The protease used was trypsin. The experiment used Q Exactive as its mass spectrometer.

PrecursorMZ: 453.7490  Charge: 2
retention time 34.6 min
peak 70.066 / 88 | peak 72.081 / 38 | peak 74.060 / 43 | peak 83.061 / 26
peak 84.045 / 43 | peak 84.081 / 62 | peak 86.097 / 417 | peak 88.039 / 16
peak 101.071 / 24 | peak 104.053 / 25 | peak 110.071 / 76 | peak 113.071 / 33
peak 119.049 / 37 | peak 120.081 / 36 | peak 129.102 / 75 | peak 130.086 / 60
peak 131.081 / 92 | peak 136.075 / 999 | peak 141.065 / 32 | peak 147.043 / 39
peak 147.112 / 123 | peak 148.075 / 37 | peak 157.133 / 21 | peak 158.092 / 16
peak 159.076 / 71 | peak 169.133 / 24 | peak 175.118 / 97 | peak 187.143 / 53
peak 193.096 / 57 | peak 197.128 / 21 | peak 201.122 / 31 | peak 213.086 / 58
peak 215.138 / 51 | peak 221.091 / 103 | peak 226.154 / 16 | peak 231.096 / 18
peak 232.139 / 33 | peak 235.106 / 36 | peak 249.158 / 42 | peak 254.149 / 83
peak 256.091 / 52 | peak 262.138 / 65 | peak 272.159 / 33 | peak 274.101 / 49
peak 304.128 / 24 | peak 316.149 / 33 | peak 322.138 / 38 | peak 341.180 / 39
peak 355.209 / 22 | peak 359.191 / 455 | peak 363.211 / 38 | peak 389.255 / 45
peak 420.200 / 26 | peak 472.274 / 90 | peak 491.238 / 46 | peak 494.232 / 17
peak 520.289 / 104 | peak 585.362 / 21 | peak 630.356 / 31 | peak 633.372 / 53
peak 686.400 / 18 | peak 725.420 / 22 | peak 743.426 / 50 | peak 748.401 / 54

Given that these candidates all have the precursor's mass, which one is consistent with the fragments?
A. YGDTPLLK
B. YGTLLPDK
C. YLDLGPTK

YGTLLPDK, candidate B.

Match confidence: 0.99
Peak identities:
136.08: immonium Y
359.19: y3
86.10: immonium L/I
147.11: y1
221.09: b2
131.08: int GT-CO
472.27: y4
70.07: immonium P
254.15: int GTL-H2O
129.10: y1-H2O
159.08: int GT
262.14: y2
84.08: immonium K-NH3
130.09: y1-NH3
213.09: int PD
193.10: a2
187.14: int TL-CO
215.14: int TL
743.43: y7
74.06: immonium T
341.18: y3-H2O
363.21: y7-H2O 2+
322.14: b3
272.16: int GTL
141.07: int GT-H2O
304.13: b3-H2O
725.42: y7-H2O
585.36: y5
197.13: int TL-H2O
686.40: y6
88.04: immonium D